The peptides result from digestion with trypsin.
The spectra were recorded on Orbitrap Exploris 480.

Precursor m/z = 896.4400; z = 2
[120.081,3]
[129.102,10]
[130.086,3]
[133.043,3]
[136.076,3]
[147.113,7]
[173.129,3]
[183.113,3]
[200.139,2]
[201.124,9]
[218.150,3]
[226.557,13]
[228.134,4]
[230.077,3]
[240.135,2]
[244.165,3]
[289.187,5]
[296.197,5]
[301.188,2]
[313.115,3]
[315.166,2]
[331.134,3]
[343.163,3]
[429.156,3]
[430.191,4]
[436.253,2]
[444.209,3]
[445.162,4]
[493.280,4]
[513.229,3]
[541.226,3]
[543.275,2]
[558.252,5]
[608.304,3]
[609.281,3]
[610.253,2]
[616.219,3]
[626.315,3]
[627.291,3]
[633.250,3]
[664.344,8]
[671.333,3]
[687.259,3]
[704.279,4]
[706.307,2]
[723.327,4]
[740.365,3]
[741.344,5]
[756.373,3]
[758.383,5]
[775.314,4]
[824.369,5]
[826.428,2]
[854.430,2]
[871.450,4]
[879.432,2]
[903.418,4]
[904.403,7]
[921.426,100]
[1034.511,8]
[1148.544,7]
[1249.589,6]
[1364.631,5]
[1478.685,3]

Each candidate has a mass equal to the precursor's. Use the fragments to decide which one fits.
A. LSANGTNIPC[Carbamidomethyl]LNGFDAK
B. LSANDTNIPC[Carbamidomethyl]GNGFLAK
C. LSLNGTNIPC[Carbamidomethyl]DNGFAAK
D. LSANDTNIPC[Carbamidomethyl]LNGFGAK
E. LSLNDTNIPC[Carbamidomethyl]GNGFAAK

Best fit: E

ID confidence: confident
Identified fragments: [(120.081, "imm(F)"), (129.102, "y1-H2O"), (130.086, "y1-NH3"), (133.043, "imm(C(cam))"), (147.113, "y1"), (173.129, "a2"), (183.113, "b2-H2O"), (200.139, "y2-H2O"), (201.124, "b2"), (218.150, "y2"), (228.134, "LN internal"), (230.077, "ND internal"), (289.187, "y3"), (296.197, "b3-H2O"), (315.166, "SLN internal"), (343.163, "LND internal"), (429.156, "PC[Carbamidomethyl]GN internal"), (430.191, "SLND internal"), (436.253, "y4"), (444.209, "LNDT internal"), (493.280, "y5"), (543.275, "b5"), (626.315, "b6-H2O"), (627.291, "b6-NH3"), (664.344, "y7"), (740.365, "b7-H2O"), (741.344, "b7-NH3"), (824.369, "y8"), (854.430, "b8-NH3"), (871.450, "b8"), (904.403, "y9-NH3"), (921.426, "y9"), (1034.511, "y10"), (1148.544, "y11"), (1249.589, "y12"), (1364.631, "y13"), (1478.685, "y14")]